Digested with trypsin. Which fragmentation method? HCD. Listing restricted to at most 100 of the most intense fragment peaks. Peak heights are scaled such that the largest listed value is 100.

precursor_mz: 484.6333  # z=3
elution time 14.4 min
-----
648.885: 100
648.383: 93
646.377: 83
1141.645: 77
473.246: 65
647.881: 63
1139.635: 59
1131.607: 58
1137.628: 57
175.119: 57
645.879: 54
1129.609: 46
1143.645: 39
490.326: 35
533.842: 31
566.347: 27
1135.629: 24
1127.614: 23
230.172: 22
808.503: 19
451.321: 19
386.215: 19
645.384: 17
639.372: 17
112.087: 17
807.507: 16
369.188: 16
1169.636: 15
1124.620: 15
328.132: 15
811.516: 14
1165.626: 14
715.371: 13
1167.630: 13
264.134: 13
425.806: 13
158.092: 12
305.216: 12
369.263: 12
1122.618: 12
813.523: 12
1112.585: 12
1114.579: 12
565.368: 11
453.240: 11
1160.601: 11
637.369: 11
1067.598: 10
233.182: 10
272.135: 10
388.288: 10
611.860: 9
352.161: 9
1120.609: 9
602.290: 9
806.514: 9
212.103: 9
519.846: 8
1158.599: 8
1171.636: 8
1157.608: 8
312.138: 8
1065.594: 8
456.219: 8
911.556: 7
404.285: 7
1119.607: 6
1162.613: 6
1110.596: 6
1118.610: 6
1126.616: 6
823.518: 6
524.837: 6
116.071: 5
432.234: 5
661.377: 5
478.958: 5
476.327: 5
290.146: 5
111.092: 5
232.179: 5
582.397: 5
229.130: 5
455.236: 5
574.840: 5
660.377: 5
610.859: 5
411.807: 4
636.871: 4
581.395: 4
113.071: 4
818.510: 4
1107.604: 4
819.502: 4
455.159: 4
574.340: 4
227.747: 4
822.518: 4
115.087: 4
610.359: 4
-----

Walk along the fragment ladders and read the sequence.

The 3+ precursor at m/z 484.6333 corresponds to a neutral mass of 1450.878 Da.

y series, C-terminal end first, starting from the mass of water plus a proton (19.018):
y1 175.119: +156.101 = R
y3 386.215: +211.096 = a gap consistent with N + P
y4 473.246: +87.031 = S
y5 602.290: +129.044 = E
y6 715.371: +113.081 = L/I
Taking the last y ion from MH+ leaves 736.51 = K(+304.21) with the terminal +304.21

Reading, N- to C-terminus: [TMTpro]-K[TMTpro]LES[211.096]R (unresolved stretches are given as masses). L = Leu or Ile.

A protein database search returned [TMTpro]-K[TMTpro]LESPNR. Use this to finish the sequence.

211.096: PN, 211.096 by calculation
Peptide mass: 1450.875 Da (calculated).

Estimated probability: 0.95
Fragment ions: 112.09 imm. R-NH3; 158.09 y1-NH3; 175.12 y1; 272.14 y2-NH3; 305.22 tag ion; 369.19 y3-NH3; 369.26 b1++; 386.22 y3; 425.81 b2++; 455.24 y4-H2O; 456.22 y4-NH3; 473.25 y4; 478.96 precursor-NH3+++; 490.33 b3++; 524.84 b4-H2O++; 533.84 b4++; 602.29 y5; 715.37 y6